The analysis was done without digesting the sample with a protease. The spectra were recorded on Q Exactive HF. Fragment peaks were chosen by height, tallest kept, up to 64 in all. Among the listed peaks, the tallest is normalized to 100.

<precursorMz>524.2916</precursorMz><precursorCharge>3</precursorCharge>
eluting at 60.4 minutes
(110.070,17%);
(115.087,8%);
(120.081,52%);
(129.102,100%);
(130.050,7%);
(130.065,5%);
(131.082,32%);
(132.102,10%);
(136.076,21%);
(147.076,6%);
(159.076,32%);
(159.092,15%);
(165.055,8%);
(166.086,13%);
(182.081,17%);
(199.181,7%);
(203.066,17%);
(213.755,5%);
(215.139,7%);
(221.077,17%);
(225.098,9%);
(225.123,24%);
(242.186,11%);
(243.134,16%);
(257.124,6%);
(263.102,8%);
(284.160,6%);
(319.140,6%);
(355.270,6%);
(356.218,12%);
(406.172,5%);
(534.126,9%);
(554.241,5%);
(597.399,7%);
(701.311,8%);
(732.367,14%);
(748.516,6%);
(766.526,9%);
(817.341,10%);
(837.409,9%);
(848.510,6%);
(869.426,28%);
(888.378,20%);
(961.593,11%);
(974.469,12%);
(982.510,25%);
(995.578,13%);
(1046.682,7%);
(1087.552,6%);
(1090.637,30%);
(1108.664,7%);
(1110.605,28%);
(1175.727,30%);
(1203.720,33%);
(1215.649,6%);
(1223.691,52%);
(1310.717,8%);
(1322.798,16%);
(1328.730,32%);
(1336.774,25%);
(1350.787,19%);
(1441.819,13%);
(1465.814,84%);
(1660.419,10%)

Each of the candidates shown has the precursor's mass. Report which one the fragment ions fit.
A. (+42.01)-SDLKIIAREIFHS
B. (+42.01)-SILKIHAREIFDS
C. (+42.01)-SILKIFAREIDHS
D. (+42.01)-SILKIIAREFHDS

B

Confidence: 0.99
Explained peaks: [(110.070, "imm(H)"), (120.081, "imm(F)"), (130.050, "b1"), (203.066, "y2-H2O"), (215.139, "a2"), (221.077, "y2"), (225.123, "b2-H2O"), (243.134, "b2"), (355.270, "int(ILK)"), (356.218, "b3"), (597.399, "b5"), (837.409, "y7"), (961.593, "b8"), (974.469, "y8"), (1087.552, "y9"), (1090.637, "b9"), (1175.727, "a10"), (1203.720, "b10"), (1215.649, "y10"), (1310.717, "y11-H2O"), (1322.798, "a11"), (1328.730, "y11"), (1350.787, "b11"), (1441.819, "y12"), (1465.814, "b12")]